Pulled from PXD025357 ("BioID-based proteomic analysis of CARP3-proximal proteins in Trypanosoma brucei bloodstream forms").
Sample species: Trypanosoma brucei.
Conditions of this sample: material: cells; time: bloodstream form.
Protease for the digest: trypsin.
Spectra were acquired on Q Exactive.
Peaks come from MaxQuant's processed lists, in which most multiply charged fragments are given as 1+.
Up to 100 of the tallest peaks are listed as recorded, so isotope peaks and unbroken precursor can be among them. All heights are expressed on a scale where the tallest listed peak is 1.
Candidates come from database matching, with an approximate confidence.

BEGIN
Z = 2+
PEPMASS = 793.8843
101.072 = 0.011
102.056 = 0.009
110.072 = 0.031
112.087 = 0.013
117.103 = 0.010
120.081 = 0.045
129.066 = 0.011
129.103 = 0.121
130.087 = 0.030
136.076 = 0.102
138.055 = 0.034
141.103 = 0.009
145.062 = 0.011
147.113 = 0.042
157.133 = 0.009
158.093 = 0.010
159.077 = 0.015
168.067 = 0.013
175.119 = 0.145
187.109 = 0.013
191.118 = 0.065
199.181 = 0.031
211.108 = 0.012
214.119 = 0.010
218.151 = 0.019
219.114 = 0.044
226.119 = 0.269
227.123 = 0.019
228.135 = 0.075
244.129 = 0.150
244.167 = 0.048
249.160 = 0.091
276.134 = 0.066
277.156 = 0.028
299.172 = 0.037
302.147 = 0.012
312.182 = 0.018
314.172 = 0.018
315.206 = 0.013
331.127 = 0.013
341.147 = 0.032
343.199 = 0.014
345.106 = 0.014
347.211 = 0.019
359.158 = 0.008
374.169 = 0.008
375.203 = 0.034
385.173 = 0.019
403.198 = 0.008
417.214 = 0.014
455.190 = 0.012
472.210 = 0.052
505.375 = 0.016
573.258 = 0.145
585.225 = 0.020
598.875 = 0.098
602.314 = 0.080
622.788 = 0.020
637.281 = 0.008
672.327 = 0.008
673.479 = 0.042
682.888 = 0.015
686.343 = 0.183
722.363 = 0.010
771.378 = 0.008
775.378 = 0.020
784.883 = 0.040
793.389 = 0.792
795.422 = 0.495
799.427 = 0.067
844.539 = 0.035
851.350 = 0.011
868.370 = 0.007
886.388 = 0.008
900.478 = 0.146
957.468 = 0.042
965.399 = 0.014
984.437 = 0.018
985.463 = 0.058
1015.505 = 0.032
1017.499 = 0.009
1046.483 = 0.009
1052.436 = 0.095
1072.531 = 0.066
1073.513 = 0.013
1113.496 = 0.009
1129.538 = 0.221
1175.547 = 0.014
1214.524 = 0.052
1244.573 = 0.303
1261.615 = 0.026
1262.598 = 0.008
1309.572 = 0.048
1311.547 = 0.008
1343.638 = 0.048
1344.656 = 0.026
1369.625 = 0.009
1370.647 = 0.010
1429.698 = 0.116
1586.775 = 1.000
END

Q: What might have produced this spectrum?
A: GSVVDGGDTIITC[Carbamidomethyl]HR
P(correct): 0.99

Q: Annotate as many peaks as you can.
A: 1586.78 is parent; 1244.57 is y11; 226.12 is b3-H2O; 1129.54 is y10; 686.34 is y5; 244.13 is b3; 900.48 is y7; 573.26 is y4; 175.12 is y1; 799.43 is y6; 1072.53 is y9; 472.21 is y3; 1343.64 is y12; 784.88 is parent-H2O++; 1015.51 is y8; 110.07 is Imm-H; 622.79 is y11++; 227.12 is b3-H2O isotope; 312.18 is y2; 314.17 is int. VVD; 343.20 is b4; 345.11 is int. DGGD; 331.13 is int. GGDT; 112.09 is Imm-R-NH3; 315.21 is a4; 455.19 is y3-NH3; 145.06 is b2; 158.09 is y1-NH3; 672.33 is y12++

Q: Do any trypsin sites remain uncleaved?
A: None present.